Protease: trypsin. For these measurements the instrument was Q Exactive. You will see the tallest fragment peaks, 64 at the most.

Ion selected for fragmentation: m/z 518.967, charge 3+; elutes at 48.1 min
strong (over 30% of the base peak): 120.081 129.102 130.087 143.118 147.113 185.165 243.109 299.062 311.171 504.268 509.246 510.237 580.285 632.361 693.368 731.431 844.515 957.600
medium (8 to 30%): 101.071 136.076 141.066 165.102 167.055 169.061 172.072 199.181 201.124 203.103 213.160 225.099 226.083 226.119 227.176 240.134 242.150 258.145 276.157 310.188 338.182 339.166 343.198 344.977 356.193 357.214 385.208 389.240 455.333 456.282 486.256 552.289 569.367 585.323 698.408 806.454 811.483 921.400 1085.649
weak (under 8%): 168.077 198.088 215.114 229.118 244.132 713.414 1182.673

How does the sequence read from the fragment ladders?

In neutral form, the 3+ precursor at m/z 518.967 has a mass of 1553.879 Da.

From a start of water plus a proton (19.018), the y ions read from the C-terminal end:
y1 147.113: +128.095 = K
y2 276.157: +129.044 = E
y3 389.240: +113.083 = L/I
y4 504.268: +115.028 = D
y5 632.361: +128.093 = K
y6 731.431: +99.070 = V
y7 844.515: +113.084 = L/I
y8 957.600: +113.085 = L/I
y? 1085.649: +128.049 = a gap consistent with Q, or A + G
From the last y ion to the whole peptide (MH+): 469.24 = a gap, not read here

The b ions, taken from the N-terminus, build up from a proton (1.007):
b? 243.109: +242.102 = a gap consistent with N + Q
b? 356.193: +113.084 = L/I

From b 356.193, y 1085.649 and the neutral mass: 114.05 = N

Partial sequence: <242.102>LN<128.049>LLVKDLEK. Mass does not tell L from I, so L stands for either.

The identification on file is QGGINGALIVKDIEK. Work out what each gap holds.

QGG weighs 242.102, for the gap of 242.102.
GA weighs 128.059, for the gap of 128.049.
The whole peptide comes to 1553.878 Da, against 1553.879 measured.

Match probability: 99%
Matched peaks: {"a1": 101.07, "y1-18": 129.10, "y1-17": 130.09, "y1": 147.11, "b2-18": 168.08, "b2-17": 169.06, "internal NG": 172.07, "internal IV-28": 185.17, "internal LI-28": 199.18, "internal DI-28": 201.12, "internal IV": 213.16, "a3": 215.11, "b3-18": 225.10, "b3-17": 226.08, "internal LI": 227.18, "internal DI": 229.12, "internal GAL": 242.15, "b3": 243.11, "y2-18": 258.15, "y2": 276.16, "b4-18": 338.18, "b4-17": 339.17, "internal VKD": 343.20, "b4": 356.19, "y6-18^2": 357.21, "y3": 389.24, "internal IVKD": 456.28, "y4-18": 486.26, "y4": 504.27, "b6-18": 509.25, "b7-18": 580.29, "y5": 632.36, "b8-18": 693.37, "y6-18": 713.41, "y6": 731.43, "b9-18": 806.45, "y7": 844.52, "y8": 957.60, "y10": 1085.65, "y11-17": 1182.67}